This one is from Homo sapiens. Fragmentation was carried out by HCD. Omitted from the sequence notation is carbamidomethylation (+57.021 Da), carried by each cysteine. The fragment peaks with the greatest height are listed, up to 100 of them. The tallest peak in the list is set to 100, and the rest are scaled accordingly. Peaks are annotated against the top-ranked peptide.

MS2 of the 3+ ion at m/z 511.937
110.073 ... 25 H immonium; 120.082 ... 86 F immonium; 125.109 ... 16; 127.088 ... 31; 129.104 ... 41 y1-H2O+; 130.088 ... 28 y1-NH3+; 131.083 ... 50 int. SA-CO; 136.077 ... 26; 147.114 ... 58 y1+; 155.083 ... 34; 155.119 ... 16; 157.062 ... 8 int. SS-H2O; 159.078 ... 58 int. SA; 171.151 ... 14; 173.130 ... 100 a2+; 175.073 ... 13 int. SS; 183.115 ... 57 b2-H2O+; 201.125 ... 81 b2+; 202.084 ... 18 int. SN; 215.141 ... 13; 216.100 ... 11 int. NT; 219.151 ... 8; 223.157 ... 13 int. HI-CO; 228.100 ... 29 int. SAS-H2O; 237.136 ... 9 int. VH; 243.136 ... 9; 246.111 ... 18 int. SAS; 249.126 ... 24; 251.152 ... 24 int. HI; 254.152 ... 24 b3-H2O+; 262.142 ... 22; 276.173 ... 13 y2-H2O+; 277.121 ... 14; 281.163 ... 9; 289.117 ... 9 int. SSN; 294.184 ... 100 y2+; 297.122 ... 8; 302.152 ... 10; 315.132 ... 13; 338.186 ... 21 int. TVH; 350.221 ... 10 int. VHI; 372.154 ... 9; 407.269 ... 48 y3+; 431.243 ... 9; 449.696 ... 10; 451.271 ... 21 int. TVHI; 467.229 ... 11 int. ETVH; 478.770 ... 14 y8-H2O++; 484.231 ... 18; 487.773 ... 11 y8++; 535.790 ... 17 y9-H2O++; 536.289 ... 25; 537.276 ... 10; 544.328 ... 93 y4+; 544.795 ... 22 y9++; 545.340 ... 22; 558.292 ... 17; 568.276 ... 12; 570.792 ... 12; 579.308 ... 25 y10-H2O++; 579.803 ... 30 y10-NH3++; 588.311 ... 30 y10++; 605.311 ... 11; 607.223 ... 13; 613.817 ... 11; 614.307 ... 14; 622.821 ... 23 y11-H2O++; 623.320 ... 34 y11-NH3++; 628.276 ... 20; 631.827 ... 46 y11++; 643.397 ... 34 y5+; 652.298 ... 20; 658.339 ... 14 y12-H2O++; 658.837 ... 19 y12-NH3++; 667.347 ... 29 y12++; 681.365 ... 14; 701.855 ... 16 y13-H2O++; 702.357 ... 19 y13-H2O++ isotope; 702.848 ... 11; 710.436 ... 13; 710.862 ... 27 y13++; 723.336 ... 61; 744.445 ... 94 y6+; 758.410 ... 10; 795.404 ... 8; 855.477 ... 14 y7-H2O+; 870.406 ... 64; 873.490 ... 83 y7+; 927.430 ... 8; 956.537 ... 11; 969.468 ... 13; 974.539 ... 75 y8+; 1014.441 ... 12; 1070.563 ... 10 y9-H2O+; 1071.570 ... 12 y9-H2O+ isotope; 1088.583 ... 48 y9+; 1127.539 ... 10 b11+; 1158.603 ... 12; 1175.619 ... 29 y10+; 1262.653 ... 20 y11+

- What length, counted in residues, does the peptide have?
  14 amino acid residues.

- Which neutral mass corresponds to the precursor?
  Multiplying (m/z − 1.00728) by 3 gives a neutral mass of 1532.789 Da.

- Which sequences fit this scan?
  LSASSNTETVHIFK (99%)

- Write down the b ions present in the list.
  b2 and b11.

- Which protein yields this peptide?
  WD repeat domain phosphoinositide-interacting protein 2 (WIPI2, Q9Y4P8), residues 263 to 276.